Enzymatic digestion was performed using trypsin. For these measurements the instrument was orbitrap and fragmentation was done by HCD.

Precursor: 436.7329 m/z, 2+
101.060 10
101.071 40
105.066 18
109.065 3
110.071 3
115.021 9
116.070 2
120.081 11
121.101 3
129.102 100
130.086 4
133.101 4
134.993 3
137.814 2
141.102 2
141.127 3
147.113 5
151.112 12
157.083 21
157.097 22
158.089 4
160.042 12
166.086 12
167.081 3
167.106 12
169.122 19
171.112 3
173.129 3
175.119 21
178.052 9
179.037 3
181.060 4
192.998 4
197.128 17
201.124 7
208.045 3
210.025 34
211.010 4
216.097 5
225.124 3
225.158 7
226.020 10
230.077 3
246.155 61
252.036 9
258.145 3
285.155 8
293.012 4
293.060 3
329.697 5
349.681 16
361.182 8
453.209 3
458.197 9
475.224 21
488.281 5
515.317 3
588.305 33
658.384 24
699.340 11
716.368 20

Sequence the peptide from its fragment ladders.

A precursor at m/z 436.7329 with charge 2+ means a neutral mass of 871.451 Da.

y series, C-terminal residue first, counted from water plus a proton (19.018):
y1 175.119: +156.101 = R
y2 246.155: +71.036 = A
y3 361.182: +115.027 = D
y4 475.224: +114.042 = N
y5 588.305: +113.081 = L/I
y6 716.368: +128.063 = Q
Going from the last y ion to the whole peptide (MH+): 156.09 = maybe R, or G + V; order not shown

b ladder (N-terminus first), start = proton (1.007):
b? 157.097: +156.090 = maybe R, or G + V; order not shown
b? 285.155: +128.058 = Q

Combined: [gap 156.090]QLNDAR. These steps give only the mass of each gap. L stands for leucine or isoleucine, which have the same mass.

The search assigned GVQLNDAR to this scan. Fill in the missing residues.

GV weighs 156.090, for the gap of 156.090.
Total: 871.451 Da calculated, 871.451 Da from the precursor.

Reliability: secure, 99%
Ion assignments: imm(Q) (101.07); a2 (129.10); b2 (157.10); y1-NH3 (158.09); y1 (175.12); int(ND) (230.08); y2 (246.16); b3 (285.16); y6-H2O^2+ (349.68); y3 (361.18); y4-NH3 (458.20); y4 (475.22); y5 (588.31); y6-NH3 (699.34); y6 (716.37)